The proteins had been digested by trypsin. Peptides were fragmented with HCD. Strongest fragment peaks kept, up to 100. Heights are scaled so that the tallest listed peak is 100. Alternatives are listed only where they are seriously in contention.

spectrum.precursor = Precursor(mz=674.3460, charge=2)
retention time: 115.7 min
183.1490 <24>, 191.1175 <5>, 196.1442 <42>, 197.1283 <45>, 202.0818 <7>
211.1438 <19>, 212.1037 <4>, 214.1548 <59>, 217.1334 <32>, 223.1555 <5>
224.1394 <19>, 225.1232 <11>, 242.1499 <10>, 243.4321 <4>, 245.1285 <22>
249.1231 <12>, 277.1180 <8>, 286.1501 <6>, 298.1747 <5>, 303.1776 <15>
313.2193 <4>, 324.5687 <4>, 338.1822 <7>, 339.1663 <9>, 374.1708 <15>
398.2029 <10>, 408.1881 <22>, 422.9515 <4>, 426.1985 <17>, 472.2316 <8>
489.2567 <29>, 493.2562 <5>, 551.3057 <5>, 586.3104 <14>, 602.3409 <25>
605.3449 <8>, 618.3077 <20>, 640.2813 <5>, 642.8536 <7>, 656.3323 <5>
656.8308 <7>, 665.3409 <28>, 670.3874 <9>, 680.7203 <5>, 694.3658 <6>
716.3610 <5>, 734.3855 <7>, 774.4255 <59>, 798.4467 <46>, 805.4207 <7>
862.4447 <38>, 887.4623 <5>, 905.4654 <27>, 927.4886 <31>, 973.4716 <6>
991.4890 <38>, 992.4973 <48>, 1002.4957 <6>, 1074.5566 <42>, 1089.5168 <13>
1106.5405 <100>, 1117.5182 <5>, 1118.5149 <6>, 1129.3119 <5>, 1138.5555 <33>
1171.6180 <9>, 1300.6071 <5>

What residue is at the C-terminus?
Arginine, R.

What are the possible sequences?
1) QINSMTALWQR: firm, 99%

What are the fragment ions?
mz,ion
303.18,y2
489.26,y3
602.34,y4
774.43,y6
905.47,y7
992.50,y8
1106.54,y9
242.15,b2
286.15,y2-NH3
472.23,y3-NH3
887.46,y7-H2O
1089.52,y9-NH3
224.14,b2-H2O
225.12,b2-NH3
338.18,b3-H2O
339.17,b3-NH3
426.20,b4-NH3
214.15,a2
665.34,precursor-H2O²⁺
202.08,NS internal

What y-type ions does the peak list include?
y2, y3, y4, y6, y7, y8 and y9.

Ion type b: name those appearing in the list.
b2.

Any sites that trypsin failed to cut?
Missed sites: 0.